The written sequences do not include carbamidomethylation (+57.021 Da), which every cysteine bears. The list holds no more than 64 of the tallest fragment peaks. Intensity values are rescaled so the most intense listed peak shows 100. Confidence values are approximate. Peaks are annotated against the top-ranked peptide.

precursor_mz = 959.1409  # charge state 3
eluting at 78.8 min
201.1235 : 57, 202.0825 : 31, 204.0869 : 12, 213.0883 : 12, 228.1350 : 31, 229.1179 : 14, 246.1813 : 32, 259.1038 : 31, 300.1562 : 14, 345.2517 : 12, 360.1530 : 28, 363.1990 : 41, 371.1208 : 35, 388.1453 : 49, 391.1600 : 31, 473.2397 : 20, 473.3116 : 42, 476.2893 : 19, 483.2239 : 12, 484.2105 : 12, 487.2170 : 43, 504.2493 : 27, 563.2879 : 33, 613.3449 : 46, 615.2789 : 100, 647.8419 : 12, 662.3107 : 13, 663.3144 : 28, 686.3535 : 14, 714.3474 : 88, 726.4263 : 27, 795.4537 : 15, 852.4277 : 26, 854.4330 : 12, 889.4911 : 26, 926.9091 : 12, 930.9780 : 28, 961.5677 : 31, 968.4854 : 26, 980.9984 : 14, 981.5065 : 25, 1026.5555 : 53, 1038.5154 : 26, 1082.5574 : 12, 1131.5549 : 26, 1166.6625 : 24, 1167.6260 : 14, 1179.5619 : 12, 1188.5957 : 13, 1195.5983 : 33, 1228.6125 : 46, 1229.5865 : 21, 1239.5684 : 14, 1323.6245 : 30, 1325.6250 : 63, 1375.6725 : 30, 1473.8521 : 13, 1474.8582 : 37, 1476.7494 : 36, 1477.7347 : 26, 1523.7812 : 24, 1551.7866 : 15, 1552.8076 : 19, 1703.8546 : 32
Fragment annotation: 363.1990 is y3; 476.2893 is y4; 613.3449 is y5; 726.4263 is y6; 889.4911 is y7; 1026.5555 is y8; 1228.6125 is y10; 1375.6725 is y11; 1703.8546 is y15; 852.4277 is y15^2+; 980.9984 is y18^2+; 1038.5154 is y19^2+; 1131.5549 is y20^2+; 202.0825 is b2; 259.1038 is b3; 388.1453 is b4; 1229.5865 is b12; 371.1208 is b4-NH3; 483.2239 is b5-H2O; 484.2105 is b5-NH3; 360.1530 is a4; 228.1350 is internal-GGL; 300.1562 is internal-GEI; 981.5065 is y18^2+ M+1
Proposed sequence: SNGEILWDTGVGGLTFSDHYLHISTR
Estimated probability: 99%
Also possible: n/a
PTMs: none; Chemical formula: C128H191N35O41; Backbone bonds with an ion: 16 of 25; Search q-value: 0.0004; Source protein: Maltase (DPMN_083432, A0A9D3Y8W0); Residues: 1160-1185; Protein's organism: Dreissena polymorpha; Neutral mass: 2874.401 Da

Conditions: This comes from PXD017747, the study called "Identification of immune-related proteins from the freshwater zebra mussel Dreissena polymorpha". Origin (species): Dreissena polymorpha. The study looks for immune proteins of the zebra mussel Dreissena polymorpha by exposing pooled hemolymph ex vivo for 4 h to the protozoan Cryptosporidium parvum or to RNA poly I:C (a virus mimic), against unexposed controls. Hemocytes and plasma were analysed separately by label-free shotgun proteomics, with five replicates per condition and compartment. The proteins were cleaved with trypsin. The peptides were measured on Q Exactive HF.